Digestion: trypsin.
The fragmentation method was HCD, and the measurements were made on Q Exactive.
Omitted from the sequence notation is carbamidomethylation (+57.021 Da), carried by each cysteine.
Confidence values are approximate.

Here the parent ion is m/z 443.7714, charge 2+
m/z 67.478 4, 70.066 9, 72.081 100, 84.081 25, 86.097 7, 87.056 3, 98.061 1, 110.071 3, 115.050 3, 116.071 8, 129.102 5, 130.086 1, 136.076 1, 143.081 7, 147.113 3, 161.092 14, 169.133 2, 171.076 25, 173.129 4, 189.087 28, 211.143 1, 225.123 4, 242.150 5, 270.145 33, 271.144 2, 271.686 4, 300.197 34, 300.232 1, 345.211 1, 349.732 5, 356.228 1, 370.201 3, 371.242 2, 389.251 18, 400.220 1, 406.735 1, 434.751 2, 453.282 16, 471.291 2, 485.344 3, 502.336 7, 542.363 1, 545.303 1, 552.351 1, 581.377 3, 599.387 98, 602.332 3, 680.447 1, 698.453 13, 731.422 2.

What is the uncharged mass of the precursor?
That works out to 885.528 Da: (m/z − 1.00728) × 2.

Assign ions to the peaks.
[(147.113, "y1"), (389.251, "y2"), (502.336, "y3"), (599.387, "y4"), (300.197, "y4++"), (698.453, "y5"), (349.732, "y5++"), (189.087, "b2"), (129.102, "y1-H2O"), (130.086, "y1-NH3"), (371.242, "y2-H2O"), (581.377, "y4-H2O"), (171.076, "b2-H2O"), (270.145, "b3-H2O"), (161.092, "a2"), (211.143, "int. PL"), (356.228, "int. LK[GG]"), (453.282, "int. PLK[GG]"), (552.351, "int. VPLK[GG]"), (70.066, "Imm-P"), (72.081, "Imm-V"), (84.081, "Imm-K-NH3"), (86.097, "Imm-L/I")]

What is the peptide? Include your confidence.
{"STVPLK[GG]K": 0.99}

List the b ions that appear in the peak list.
b2.